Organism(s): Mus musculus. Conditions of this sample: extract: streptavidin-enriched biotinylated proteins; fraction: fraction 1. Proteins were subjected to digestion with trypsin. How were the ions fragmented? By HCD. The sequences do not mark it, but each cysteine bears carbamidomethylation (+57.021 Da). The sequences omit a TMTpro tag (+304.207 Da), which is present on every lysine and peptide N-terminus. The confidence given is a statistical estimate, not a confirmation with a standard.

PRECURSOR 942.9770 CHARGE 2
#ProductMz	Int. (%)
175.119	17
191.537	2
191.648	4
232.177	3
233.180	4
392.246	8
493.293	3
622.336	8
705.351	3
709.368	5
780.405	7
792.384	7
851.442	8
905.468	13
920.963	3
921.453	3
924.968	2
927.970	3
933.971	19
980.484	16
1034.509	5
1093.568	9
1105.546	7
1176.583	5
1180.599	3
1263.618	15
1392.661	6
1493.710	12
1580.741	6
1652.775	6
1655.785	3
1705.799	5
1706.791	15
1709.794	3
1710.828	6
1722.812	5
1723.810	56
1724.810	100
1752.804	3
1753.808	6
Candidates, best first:
  STESAAEISSNSLER (confidence 99%)
Elemental formula: C70[13C]7H130N20[15N]2O32; Precursor error: -0.1 ppm; Protein's organism: Mus musculus; Measured neutral mass: 1883.939 Da
Fragment assignments: [(175.119, "y1"), (392.246, "b1"), (493.293, "b2"), (622.336, "b3"), (705.351, "y6"), (709.368, "b4"), (780.405, "b5"), (792.384, "y7"), (851.442, "b6"), (905.468, "y8"), (933.971, "p-H2O^2"), (980.484, "b7"), (1034.509, "y9"), (1093.568, "b8"), (1105.546, "y10"), (1176.583, "y11"), (1180.599, "b9"), (1263.618, "y12"), (1392.661, "y13"), (1493.710, "y14"), (1710.828, "b14")]